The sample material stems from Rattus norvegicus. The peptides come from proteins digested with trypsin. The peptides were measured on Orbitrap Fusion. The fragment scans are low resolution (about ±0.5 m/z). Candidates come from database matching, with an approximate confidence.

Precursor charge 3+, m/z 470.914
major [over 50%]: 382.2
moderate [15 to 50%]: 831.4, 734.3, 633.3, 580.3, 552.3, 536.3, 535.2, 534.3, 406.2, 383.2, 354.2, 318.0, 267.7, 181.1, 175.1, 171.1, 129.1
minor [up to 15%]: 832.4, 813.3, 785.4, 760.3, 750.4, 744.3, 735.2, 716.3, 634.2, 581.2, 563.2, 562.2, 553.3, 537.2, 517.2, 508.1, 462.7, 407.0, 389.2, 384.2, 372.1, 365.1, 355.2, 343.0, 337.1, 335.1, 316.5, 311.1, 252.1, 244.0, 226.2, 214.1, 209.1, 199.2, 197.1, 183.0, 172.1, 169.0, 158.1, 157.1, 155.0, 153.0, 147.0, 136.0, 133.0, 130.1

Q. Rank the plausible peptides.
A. RGPAPTPTVQAC[Carbamidomethyl]R (confident)

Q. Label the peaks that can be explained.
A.
- b4, 382.2
- a4, 354.2
- y4, 534.3
- y1, 175.1
- y4++, 267.7
- y6, 734.3
- y5, 633.3
- b6, 580.3
- y7, 831.4
- a1, 129.1
- b4 isotope, 383.2
- y3, 406.2
- y4 isotope, 535.2
- b2-NH3, 197.1
- y1-H2O, 157.1
- b2, 214.1
- y2, 335.1
- y5 isotope, 634.2
- y4-NH3, 517.2
- b3, 311.1
- y3 isotope, 407.0
- y6 isotope, 735.2
- y7 isotope, 832.4

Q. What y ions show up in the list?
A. y1, y2, y3, y4, y5, y6 and y7.

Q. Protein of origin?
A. Dishevelled-binding antagonist of beta-catenin 3 (Dact3, M0R4J7), residues 494 to 506.

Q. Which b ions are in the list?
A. b2, b3, b4 and b6.